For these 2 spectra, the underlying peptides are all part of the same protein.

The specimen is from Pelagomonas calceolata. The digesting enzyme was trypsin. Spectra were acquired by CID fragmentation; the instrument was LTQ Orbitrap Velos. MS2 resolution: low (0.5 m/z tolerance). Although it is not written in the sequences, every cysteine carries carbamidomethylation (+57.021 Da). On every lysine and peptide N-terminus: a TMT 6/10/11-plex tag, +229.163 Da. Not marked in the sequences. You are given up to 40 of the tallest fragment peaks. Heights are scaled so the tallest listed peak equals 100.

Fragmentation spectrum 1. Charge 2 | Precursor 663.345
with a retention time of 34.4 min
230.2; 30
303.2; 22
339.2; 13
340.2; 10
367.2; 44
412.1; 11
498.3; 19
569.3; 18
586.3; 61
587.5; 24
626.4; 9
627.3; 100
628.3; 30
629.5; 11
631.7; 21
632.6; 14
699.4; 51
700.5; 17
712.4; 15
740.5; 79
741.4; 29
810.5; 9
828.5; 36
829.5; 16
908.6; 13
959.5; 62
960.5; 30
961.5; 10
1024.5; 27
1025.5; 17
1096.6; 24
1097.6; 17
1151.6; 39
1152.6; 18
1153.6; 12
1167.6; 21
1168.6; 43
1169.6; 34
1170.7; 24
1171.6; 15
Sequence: HMEIPAQDR
Estimated confidence: 0.99
Marked peaks: 586.3 [y5+], 699.4 [y6+ +I], 828.5 [y7+ +E], 959.5 [y8+ +M], 367.2 [b1+ +H], 498.3 [b2+ +M], 627.3 [b3+ +E], 740.5 [b4+ +I], 908.6 [b6+ +PA], 1151.6 [b8+ +QD], 569.3 [y5-NH3+], 810.5 [y7-H2O+], 339.2 [a1+], 712.4 [a4+], 628.3 [b3+ isotope], 700.5 [y6+ isotope], 741.4 [b4+ isotope], 829.5 [y7+ isotope], 960.5 [y8+ isotope], 1152.6 [b8+ isotope]

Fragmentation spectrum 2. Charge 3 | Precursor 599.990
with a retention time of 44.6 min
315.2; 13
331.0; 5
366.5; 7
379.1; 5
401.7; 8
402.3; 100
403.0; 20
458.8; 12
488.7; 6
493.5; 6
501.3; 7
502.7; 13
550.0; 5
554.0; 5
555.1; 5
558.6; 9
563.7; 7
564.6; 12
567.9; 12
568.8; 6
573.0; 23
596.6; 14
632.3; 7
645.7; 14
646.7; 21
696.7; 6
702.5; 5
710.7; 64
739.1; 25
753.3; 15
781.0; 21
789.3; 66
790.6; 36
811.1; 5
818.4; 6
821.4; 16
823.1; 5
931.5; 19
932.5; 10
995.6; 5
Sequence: TKDLSMGVEGM[+15.9949]R
Estimated confidence: 0.99
Marked peaks: 379.1 [y3+ +GM[+15.9949]R], 995.6 [y9+], 402.3 [b3++ +TKD], 458.8 [b4++ +L], 502.7 [b5++ +S], 567.9 [b6++ +M], 596.6 [b7++ +G], 645.7 [b8++ +V], 710.7 [b9++ +E], 739.1 [b10++ +G]

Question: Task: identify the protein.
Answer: GS catalytic domain-containing protein (PECAL_1P07940, A0A8J2S3P4).

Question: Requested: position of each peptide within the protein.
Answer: TKDLSMGVEGMR (444-455), HMEIPAQDR (456-464).

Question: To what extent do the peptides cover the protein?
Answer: 21 out of 711 residues (3%).